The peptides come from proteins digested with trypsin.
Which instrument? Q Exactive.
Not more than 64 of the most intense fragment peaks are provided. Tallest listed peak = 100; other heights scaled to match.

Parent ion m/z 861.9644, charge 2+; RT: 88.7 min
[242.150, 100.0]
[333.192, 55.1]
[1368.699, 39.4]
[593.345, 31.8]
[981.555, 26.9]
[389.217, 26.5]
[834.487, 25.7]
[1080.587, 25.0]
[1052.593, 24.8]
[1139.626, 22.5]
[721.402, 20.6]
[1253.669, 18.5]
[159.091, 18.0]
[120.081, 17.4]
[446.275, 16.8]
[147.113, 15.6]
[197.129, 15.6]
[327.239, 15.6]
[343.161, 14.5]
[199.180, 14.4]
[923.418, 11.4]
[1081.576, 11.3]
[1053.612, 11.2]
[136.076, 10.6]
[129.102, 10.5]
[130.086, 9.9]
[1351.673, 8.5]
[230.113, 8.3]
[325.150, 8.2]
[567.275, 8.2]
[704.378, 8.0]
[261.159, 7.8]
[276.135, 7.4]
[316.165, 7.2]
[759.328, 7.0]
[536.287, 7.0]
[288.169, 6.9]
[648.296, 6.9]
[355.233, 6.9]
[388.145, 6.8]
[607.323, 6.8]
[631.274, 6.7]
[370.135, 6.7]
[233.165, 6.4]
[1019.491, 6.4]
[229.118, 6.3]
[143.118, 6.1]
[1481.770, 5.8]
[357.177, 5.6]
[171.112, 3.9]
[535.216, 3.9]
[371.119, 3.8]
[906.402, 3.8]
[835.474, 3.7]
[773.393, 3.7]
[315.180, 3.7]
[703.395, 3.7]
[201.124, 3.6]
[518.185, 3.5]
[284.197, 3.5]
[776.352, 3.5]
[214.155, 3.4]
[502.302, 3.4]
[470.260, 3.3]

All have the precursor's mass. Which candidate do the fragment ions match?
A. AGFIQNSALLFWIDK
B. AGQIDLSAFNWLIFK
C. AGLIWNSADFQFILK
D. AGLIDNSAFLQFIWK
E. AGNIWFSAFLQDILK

Chosen: D (AGLIDNSAFLQFIWK). The counts of b and y ions that match are 3 for A, 1 for B, 6 for C, 15 for D and 1 for E.

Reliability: confident
Labelled peaks:
* 120.081 = Imm-F
* 129.102 = y1-H2O
* 130.086 = y1-NH3
* 143.118 = int GL-CO
* 147.113 = y1
* 159.091 = Imm-W
* 171.112 = int GL
* 201.124 = int ID-CO
* 214.155 = a3
* 229.118 = int ID
* 233.165 = int FL-CO
* 242.150 = b3
* 261.159 = int FL
* 276.135 = int QF
* 284.197 = int GLI
* 315.180 = y2-H2O
* 316.165 = y2-NH3
* 327.239 = a4
* 333.192 = y2
* 343.161 = int IDN
* 355.233 = b4
* 388.145 = int DNSA
* 389.217 = int FLQ
* 446.275 = y3
* 470.260 = b5
* 502.302 = int LQFI
* 536.287 = int FLQF
* 567.275 = b6-NH3
* 593.345 = y4
* 704.378 = y5-NH3
* 721.402 = y5
* 834.487 = y6
* 981.555 = y7
* 1052.593 = y8
* 1139.626 = y9
* 1253.669 = y10
* 1351.673 = y11-NH3
* 1368.699 = y11
* 1481.770 = y12